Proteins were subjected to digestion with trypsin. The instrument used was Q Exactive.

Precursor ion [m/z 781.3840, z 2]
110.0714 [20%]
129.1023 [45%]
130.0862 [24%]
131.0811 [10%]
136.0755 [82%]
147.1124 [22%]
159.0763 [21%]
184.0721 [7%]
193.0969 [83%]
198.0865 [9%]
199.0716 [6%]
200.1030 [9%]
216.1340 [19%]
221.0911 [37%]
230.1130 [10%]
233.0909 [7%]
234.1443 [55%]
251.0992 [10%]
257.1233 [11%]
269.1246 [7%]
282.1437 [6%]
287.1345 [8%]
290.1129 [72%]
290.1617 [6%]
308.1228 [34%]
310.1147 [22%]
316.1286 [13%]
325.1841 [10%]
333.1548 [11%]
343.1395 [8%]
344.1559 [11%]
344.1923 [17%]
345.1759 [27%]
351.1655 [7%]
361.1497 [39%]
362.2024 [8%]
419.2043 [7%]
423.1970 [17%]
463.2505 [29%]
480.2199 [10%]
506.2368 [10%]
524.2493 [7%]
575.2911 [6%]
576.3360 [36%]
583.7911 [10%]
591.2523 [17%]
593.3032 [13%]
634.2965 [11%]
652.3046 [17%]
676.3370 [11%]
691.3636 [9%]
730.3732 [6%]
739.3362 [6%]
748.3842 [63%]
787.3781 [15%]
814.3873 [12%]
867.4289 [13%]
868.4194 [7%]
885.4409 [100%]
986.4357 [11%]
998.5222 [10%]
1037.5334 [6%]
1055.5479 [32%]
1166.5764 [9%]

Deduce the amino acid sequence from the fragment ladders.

Since the precursor at m/z 781.3840 has charge 2+, its neutral mass is 1560.753 Da.

Take water plus a proton (19.018) as the start and read the y series from the C-terminus:
y1 147.1124: +128.0946 = K
y2 234.1443: +87.0319 = S
y3 362.2024: +128.0581 = Q
y4 463.2505: +101.0481 = T
y5 576.3360: +113.0855 = L/I
y6 691.3636: +115.0276 = D
y7 748.3842: +57.0206 = G
y8 885.4409: +137.0567 = H
y9 998.5222: +113.0813 = L/I
y10 1055.5479: +57.0257 = G
Subtract the last y ion from the whole peptide (MH+): 506.21 = an open gap

b ladder as read from the N-terminus, with a proton (1.007) as the base:
b2 221.0911: +220.0838 = a gap that could be G + Y
b3 308.1228: +87.0317 = S
b(n) 814.3873: +506.2645 = an open gap
b(n) 986.4357: +172.0484 = a gap that could be D + G

From b 308.1228, y 1055.5479 and the neutral mass: 199.10 = a gap that could be A + Q

That gives [220.0838]S[199.10]GLHGDLTQSK; these steps do not settle the rest. Each L may be isoleucine.

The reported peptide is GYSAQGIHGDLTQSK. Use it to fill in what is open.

220.0838 = GY (calculated 220.085)
199.10 = AQ (calculated 199.096)
The whole peptide comes to 1560.753 Da, against 1560.753 measured.

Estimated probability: 0.99
Interpreted peaks: 110.0714 -> immonium H; 129.1023 -> y1-H2O+; 130.0862 -> y1-NH3+; 131.0811 -> internal SA-CO; 136.0755 -> immonium Y; 147.1124 -> y1+; 159.0763 -> internal SA; 193.0969 -> a2+; 200.1030 -> internal AQ; 216.1340 -> y2-H2O+; 221.0911 -> b2+; 230.1130 -> internal TQ; 234.1443 -> y2+; 257.1233 -> internal AQG; 269.1246 -> internal SAQ-H2O; 287.1345 -> internal SAQ; 290.1129 -> b3-H2O+; 308.1228 -> b3+; 310.1147 -> internal HGD; 344.1559 -> internal SAQG; 344.1923 -> y3-H2O+; 345.1759 -> y3-NH3+; 361.1497 -> b4-H2O+; 362.2024 -> y3+; 423.1970 -> internal IHGD; 463.2505 -> y4+; 576.3360 -> y5+; 583.7911 -> y11-NH3++; 691.3636 -> y6+; 730.3732 -> y7-H2O+; 748.3842 -> y7+; 814.3873 -> b8+; 867.4289 -> y8-H2O+; 868.4194 -> y8-NH3+; 885.4409 -> y8+; 986.4357 -> b10+; 998.5222 -> y9+; 1037.5334 -> y10-H2O+; 1055.5479 -> y10+; 1166.5764 -> y11-NH3+